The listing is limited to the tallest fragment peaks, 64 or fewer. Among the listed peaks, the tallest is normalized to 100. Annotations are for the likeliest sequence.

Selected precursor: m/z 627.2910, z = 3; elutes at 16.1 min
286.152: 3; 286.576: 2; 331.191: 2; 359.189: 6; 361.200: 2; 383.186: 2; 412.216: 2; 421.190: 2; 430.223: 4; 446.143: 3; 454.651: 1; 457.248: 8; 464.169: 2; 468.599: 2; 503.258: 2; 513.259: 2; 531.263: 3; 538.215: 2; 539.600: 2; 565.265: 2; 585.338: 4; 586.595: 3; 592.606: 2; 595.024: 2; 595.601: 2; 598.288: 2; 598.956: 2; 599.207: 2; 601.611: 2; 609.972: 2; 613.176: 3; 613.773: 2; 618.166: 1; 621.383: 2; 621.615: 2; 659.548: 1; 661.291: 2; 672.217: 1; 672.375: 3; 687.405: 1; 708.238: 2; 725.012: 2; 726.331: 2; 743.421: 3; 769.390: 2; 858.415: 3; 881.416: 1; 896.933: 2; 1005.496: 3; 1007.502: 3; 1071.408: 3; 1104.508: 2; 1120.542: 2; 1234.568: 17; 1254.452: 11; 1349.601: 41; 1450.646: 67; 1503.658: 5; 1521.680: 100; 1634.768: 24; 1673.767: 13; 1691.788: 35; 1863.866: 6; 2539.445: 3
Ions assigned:
y5	457.248
y6 +K	585.338
y7 +S	672.375
y8 +A	743.421
y10 +FD	1005.496
y10++	503.258
y11 +D	1120.542
y13 +GG	1234.568
y14 +D	1349.601
y15 +T	1450.646
y16 +A	1521.680
y17 +L	1634.768
y18 +G	1691.788
y19++ +T	896.933
b4	359.189
b5 +A	430.223
y3-NH3	286.152
y18-H2O	1673.767
b5-H2O	412.216
b6-H2O	513.259
b16-NH3	1503.658
p-NH3+++	621.615
Best hit: STGLATDGGDFDASKPGAGR
Match probability: 99%
Other candidates: none in contention
Modified residues: none; Chemical formula: C77H122N24O31; Monoisotopic mass: 1878.8708 Da; Precursor mass error: -10.4 ppm; Protein: Uncharacterized protein (PDIGIT_LOCUS5295, A0A9W4UAU3); Protein positions: 275-294; Protein's organism: Periconia digitata; Measured neutral mass: 1878.851 Da

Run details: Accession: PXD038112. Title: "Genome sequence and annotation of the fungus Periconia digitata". The sample was taken from Periconia digitata. Recorded for this sample: strain: Y3 (CNCM I-4278); material: mycelium. Enzyme: trypsin. Instrument | timsTOF Pro.